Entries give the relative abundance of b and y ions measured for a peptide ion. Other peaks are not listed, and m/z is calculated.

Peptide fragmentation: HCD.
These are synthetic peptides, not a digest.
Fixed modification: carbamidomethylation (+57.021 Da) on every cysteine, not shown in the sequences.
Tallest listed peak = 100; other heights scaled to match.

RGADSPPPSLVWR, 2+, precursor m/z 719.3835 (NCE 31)
175.12 19 y1+
285.17 1 b3+
292.64 1 b6++
341.17 1 b7++
361.20 2 y2+
400.19 100 b4+
433.21 2 b9++
460.27 1 y3+
476.27 2 y8++
487.23 16 b5+
489.75 2 b10++
584.28 1 b6+
632.33 1 b12++
681.33 1 b7+
854.49 3 y7+
865.42 3 b9+
951.54 21 y8+
978.50 8 b10+
1038.57 70 y9+
1077.57 13 b11+
1263.65 7 b12+
1281.66 5 y12+

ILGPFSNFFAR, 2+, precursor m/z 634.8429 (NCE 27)
175.12 4 y1+
227.18 20 b2+
246.16 2 y2+
284.20 7 b3+
393.22 6 y3+
444.72 3 y7++
493.25 45 y8++
521.76 100 y9++
540.29 10 y4+
578.30 23 y10++
654.34 16 y5+
741.37 20 y6+
888.44 14 y7+
985.49 15 y8+
1042.51 84 y9+
1155.59 7 y10+

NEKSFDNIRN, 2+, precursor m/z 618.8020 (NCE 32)
244.09 13 b2+
289.16 6 y2+
372.19 3 b3+
459.22 7 b4+
497.26 31 y8++
516.29 17 y4+
552.78 10 b9++
561.78 15 y9++
631.32 13 y5+
721.32 4 b6+
778.38 28 y6+
865.42 100 y7+
993.51 27 y8+